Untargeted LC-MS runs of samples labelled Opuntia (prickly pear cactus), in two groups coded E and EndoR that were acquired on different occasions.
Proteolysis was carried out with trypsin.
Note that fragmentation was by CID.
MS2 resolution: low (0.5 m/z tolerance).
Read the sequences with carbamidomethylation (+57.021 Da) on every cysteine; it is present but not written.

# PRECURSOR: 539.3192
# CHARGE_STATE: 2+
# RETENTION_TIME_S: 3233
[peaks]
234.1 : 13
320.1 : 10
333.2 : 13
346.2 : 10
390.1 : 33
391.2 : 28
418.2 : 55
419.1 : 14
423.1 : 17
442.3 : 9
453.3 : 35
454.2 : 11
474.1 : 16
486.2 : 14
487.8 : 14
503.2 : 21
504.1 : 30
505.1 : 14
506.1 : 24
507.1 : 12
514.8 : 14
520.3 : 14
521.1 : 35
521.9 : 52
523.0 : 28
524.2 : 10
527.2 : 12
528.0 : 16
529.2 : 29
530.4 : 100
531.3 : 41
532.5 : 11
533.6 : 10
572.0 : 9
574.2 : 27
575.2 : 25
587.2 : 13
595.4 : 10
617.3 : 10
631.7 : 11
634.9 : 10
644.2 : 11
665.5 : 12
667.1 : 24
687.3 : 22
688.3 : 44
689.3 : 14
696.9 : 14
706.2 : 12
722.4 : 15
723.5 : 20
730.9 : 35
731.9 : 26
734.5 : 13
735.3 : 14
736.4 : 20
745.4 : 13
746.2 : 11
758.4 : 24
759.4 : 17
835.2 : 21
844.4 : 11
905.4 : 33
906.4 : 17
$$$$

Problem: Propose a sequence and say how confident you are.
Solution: TAFALALGVSK [confident, 99%]

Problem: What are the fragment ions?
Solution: y2 +SK at 234.1; y3 +V at 333.2; y4 +G at 390.1; y5 +L at 503.2; y6 +A at 574.2; y7 +L at 687.3; y8 +A at 758.4; y9 +F at 905.4; y9²⁺ at 453.3; b3 +TAF at 320.1; b5 +AL at 504.1; b7 +AL at 688.3; b8 +G at 745.4; b9 +V at 844.4; b5-H2O or y5-NH3 at 486.2; precursor-H2O²⁺ at 530.4; b7 isotope at 689.3; y9 isotope at 906.4

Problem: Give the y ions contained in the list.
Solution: y2, y3, y4, y5, y6, y7, y8 and y9.

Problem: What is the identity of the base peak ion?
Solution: The signal at m/z 530.4 is annotated precursor-H2O²⁺: the whole peptide after loss of water.